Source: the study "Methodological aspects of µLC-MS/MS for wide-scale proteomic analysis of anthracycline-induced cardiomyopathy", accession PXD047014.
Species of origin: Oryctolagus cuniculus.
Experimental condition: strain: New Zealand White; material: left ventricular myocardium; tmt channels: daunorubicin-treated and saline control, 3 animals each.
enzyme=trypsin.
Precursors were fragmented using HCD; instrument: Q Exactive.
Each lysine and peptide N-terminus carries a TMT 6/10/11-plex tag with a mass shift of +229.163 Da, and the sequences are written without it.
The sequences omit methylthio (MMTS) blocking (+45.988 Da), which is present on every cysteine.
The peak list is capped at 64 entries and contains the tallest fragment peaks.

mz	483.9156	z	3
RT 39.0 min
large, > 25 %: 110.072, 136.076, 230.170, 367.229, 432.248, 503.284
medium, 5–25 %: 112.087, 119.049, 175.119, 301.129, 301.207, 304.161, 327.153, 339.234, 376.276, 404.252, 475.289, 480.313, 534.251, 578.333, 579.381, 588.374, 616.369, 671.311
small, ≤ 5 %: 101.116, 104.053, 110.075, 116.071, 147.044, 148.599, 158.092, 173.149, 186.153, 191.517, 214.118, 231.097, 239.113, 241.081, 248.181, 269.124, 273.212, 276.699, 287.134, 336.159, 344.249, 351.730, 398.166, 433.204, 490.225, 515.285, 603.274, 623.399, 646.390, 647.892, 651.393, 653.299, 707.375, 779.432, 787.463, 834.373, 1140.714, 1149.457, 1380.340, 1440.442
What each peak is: immonium M at 104.05, immonium H at 110.07, immonium R-NH3 at 112.09, immonium Y at 136.08, y1-NH3 at 158.09, y1 at 175.12, whole tag at 230.17, internal TE at 231.10, internal HT at 239.11, a1 at 273.21, y2-NH3 at 287.13, internal YH at 301.13, b1 at 301.21, y2 at 304.16, y5-H2O²⁺ at 327.15, y5²⁺ at 336.16, a2 at 404.25, b2 at 432.25, y3 at 433.20, a3 at 475.29, b3 at 503.28, y4 at 534.25, a4 at 588.37, b4 at 616.37, y5-H2O at 653.30, y5 at 671.31, b5 at 779.43, y6 at 834.37
Putative peptide: AMALYHTEER
Confidence: near certain, 99%
Modified residues: only the fixed ones; Explained intensity: 75%; Bonds covered: 9 of 9; Protein match: inorganic diphosphatase (PPA2, G1SPZ9); Species: Oryctolagus cuniculus; Precursor neutral mass: 1448.725 Da; Residues whose order the peaks leave open: none